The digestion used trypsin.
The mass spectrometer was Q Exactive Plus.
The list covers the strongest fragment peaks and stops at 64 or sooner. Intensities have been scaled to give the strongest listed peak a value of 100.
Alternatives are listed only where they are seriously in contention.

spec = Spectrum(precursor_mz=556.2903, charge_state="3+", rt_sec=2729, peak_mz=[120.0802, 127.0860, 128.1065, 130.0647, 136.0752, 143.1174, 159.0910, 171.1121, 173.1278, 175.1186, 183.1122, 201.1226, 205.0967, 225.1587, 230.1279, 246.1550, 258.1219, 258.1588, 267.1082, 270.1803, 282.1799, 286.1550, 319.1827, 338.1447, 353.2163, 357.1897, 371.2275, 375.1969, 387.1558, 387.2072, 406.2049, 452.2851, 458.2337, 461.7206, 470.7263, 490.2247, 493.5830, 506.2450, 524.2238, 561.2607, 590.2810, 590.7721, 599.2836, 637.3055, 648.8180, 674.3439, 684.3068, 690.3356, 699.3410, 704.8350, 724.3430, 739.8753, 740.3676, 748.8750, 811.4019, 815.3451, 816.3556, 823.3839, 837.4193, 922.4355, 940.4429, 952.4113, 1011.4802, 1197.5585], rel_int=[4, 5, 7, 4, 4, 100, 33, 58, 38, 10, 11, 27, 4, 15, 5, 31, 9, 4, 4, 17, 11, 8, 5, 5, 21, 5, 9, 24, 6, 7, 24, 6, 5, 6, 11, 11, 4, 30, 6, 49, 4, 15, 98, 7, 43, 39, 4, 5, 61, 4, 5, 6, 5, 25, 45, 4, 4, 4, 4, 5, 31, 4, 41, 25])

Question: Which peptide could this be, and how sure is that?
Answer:
1. GLVTVWAEHIADEAR (confidence 0.99)

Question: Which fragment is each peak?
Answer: 143.1174 a2, 159.0910 Imm-W, 171.1121 b2, 173.1278 int VT-28, 175.1186 y1, 183.1122 int VT-18, 201.1226 int VT, 230.1279 int WA-28, 246.1550 y2, 258.1219 int WA, 258.1588 int VW-28, 267.1082 int EH, 270.1803 b3, 286.1550 int VW, 338.1447 int AEH, 353.2163 b4-18, 357.1897 y3-18, 371.2275 b4, 375.1969 y3, 406.2049 y7^2, 452.2851 b5-18, 461.7206 y8-18^2, 470.7263 y8^2, 490.2247 y4, 506.2450 y9^2, 524.2238 int WAEH, 561.2607 y5, 590.2810 y10-18^2, 590.7721 y10-17^2, 599.2836 y10^2, 648.8180 y11^2, 674.3439 y6, 690.3356 y12-18^2, 699.3410 y12^2, 739.8753 y13-18^2, 740.3676 y13-17^2, 748.8750 y13^2, 811.4019 y7, 922.4355 y8-18, 940.4429 y8, 1011.4802 y9, 1197.5585 y10